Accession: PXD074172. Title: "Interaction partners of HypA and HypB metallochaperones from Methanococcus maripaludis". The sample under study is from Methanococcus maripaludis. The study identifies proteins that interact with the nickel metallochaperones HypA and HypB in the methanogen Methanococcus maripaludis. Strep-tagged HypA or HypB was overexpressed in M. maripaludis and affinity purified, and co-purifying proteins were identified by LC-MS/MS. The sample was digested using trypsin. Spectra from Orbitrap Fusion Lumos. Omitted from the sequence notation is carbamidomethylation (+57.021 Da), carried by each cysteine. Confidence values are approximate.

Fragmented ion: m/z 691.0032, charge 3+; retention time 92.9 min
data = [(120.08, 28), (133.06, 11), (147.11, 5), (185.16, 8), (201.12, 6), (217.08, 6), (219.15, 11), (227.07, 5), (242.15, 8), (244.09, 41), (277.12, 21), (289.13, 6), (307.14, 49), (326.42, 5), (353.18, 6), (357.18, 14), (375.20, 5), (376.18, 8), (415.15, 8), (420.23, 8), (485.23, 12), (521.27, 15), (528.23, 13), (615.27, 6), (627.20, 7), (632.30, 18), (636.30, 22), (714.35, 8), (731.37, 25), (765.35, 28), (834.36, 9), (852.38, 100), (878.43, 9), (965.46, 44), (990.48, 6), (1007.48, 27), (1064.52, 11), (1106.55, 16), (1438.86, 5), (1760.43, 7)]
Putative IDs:
1. DQLQFVFEVISEDTICK - very strong
Mods: only the fixed ones | Chemical formula: C92H143N21O31S | Monoisotopic mass: 2069.9980 Da | Precursor mass error: -4.9 ppm | Share of listed intensity explained: 86% | Cleavages seen: 15 of 16 | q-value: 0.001 | From protein: Hydrogenase maturation factor HypA (hypA, Q6M0H0) | Protein's organism: Methanococcus maripaludis | Precursor neutral mass: 2069.988 Da
Annotated peaks: 120.08 F immonium; 147.11 y1; 201.12 internal-IS; 217.08 internal-SE; 227.07 b2-NH3; 242.15 internal-QL; 244.09 b2; 277.12 internal-FE; 289.13 y2-H2O; 307.14 y2; 357.18 b3; 375.20 internal-QFV; 376.18 internal-VFE; 420.23 y3; 485.23 b4; 521.27 y4; 615.27 b5-NH3; 632.30 b5; 636.30 y5; 714.35 b6-NH3; 731.37 b6; 765.35 y6; 834.36 y7-H2O; 852.38 y7; 878.43 b7; 965.46 y8; 1007.48 b8; 1064.52 y9; 1106.55 b9